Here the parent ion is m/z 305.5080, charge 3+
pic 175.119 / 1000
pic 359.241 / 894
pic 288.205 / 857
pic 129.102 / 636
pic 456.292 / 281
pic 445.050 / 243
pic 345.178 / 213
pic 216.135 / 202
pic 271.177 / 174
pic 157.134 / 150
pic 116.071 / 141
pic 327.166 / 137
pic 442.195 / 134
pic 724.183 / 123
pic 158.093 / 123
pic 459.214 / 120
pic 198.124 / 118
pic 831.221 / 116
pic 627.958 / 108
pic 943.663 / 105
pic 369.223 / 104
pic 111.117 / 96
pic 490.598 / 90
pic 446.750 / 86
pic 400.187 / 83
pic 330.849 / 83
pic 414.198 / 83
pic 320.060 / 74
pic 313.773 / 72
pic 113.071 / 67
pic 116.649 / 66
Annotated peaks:
175.12 y1 +R
288.21 y2 +I
359.24 y3 +A
456.29 y4 +P
216.14 b2 +SK
345.18 b3 +E
158.09 y1-17
271.18 y2-17
198.12 b2-18
327.17 b3-18
442.20 b4-17
Top hit: SKENPAIR
How sure: 98%
Formula: C38H67N13O13; Calculated mass: 913.4981 Da; Precursor error: +4.4 ppm; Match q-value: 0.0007; Protein: Pyruvate:ferredoxin (Flavodoxin) oxidoreductase (HMPREF9195_00206, A0AA87NRN2); Protein positions: 766-773; Order not shown by the fragments: S1-K2

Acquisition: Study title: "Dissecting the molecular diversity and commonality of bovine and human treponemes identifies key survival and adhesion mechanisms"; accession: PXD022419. Conditions of this sample: material: cell pellet. Proteolytic enzyme: trypsin. Instrument = Q Exactive.